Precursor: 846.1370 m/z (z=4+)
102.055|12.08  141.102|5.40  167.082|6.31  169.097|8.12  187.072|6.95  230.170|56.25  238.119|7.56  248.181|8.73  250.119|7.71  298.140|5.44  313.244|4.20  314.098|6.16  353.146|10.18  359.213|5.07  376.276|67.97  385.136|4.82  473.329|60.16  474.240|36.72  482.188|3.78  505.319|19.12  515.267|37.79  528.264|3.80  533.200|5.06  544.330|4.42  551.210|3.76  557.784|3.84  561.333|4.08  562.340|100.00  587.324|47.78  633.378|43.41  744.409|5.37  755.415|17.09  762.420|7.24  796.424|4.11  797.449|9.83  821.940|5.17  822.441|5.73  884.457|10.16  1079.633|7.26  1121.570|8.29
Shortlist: not identified
Observed mass: 3380.519 Da

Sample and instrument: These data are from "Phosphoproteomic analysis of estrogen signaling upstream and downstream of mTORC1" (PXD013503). Species: Homo sapiens. Sample conditions: strain: MCF-7; material: cells; mixed conditions: estrogen; estrogen plus rapamycin. Recorded on Q Exactive.